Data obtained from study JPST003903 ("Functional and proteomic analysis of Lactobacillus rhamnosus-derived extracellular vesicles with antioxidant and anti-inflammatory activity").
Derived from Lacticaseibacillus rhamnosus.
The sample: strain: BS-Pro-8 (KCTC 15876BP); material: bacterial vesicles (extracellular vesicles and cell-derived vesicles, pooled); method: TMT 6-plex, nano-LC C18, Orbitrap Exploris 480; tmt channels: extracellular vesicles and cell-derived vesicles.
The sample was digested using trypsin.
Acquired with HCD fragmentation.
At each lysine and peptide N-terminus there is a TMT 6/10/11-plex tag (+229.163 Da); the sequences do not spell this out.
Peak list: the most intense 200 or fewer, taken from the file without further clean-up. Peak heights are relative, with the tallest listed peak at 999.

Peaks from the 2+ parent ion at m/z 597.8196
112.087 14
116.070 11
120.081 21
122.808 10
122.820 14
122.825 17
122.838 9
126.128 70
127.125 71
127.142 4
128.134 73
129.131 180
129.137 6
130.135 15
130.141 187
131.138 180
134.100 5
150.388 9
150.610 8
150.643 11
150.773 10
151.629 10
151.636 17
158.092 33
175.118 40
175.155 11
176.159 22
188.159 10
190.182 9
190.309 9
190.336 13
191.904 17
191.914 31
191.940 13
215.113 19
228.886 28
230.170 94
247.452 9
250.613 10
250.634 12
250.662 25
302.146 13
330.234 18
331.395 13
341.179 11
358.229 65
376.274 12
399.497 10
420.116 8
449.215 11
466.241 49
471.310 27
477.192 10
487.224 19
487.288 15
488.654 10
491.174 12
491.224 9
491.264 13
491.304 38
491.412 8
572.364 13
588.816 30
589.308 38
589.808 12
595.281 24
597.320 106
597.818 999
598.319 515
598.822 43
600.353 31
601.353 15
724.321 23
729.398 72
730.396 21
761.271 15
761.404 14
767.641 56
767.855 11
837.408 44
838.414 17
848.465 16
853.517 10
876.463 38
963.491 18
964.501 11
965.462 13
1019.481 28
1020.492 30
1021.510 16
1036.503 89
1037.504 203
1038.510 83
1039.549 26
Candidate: QIEEFSGR [almost certain, 99%]
Mods: only the fixed ones
Chemical formula: C49[13C]4H84N13[15N]O17
Calculated monoisotopic mass: 1193.6243 Da
Precursor error: +0.3 ppm
Explained intensity: 72%
From protein: Phosphopentomutase (deoB, A0AAP8IZX9)
Stretches of unproven order: none
Assignments: 112.09 imm R-NH3; 120.08 imm F; 126.13 tag reporter; 127.13 tag reporter; 128.13 tag reporter; 129.13 tag reporter; 129.14 tag reporter; 130.14 tag reporter; 130.14 tag reporter; 131.14 tag reporter; 158.09 y1-NH3; 175.12 y1; 215.11 y2-NH3; 230.17 whole tag; 302.15 y3-NH3; 330.23 a1; 358.23 b1; 449.22 y4-NH3; 466.24 y4; 471.31 b2; 572.36 a3; 588.82 p-H2O²⁺; 589.31 p-NH3²⁺; 589.81 p-NH3²⁺ M+1; 595.28 y5; 597.82 p²⁺; 598.32 p²⁺ M+1; 598.82 p²⁺ M+2; 600.35 b3; 601.35 b3 M+1; 724.32 y6; 729.40 b4; 730.40 b4 M+1; 837.41 y7; 838.41 y7 M+1; 848.47 a5; 876.46 b5; 963.49 b6; 964.50 b6 M+1